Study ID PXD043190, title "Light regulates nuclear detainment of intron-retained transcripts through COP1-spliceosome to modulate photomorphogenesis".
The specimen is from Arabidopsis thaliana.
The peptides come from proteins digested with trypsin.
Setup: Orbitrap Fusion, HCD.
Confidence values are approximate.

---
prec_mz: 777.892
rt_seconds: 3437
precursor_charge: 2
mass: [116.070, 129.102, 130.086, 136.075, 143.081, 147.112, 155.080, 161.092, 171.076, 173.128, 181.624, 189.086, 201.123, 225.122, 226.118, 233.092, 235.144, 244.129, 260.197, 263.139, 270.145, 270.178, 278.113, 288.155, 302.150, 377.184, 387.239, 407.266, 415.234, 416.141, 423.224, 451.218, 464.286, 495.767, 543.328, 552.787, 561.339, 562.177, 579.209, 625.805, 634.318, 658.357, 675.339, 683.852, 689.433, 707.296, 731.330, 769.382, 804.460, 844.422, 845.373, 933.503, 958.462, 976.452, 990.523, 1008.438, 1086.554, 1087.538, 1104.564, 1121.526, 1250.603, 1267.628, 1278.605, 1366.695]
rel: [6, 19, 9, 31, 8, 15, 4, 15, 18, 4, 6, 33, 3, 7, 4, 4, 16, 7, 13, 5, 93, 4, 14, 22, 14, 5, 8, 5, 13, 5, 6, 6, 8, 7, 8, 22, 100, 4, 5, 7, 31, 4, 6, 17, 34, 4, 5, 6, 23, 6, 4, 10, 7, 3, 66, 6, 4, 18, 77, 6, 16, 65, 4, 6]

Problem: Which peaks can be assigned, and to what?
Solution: 129.102 (y1-H2O), 130.086 (y1-NH3), 136.075 (imm(Y)), 147.112 (y1), 155.080 (int. PG), 161.092 (a2), 171.076 (b2-H2O), 173.128 (int. TV-CO), 189.086 (b2), 201.123 (int. TV), 235.144 (int. VY-CO), 244.129 (int. DK), 260.197 (y2), 263.139 (int. VY), 270.145 (b3-H2O), 278.113 (int. YN), 288.155 (b3), 302.150 (int. PGF), 377.184 (int. VYN), 407.266 (y3), 415.234 (int. PGFL), 416.141 (int. NGED), 423.224 (a4), 451.218 (b4), 464.286 (y4), 495.767 (y9²⁺), 552.787 (y10²⁺), 561.339 (y5), 625.805 (y11-NH3²⁺), 634.318 (y11²⁺), 675.339 (y12-NH3²⁺), 683.852 (y12²⁺), 689.433 (y6), 769.382 (precursor-NH3²⁺), 804.460 (y7), 933.503 (y8), 990.523 (y9), 1086.554 (y10-H2O), 1087.538 (y10-NH3), 1104.564 (y10), 1250.603 (y11-NH3), 1267.628 (y11), 1366.695 (y12)

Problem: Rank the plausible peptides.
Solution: STVYNGEDKPGFLK
Posterior probability: 99%

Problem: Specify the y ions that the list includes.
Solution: y1, y2, y3, y4, y5, y6, y7, y8, y9, y10, y11 and y12.

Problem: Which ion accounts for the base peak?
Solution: The ion y5 gives the peak at m/z 561.339; it corresponds to the last 5 residues (PGFLK), charge 1+.

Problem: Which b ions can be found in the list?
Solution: b2, b3 and b4.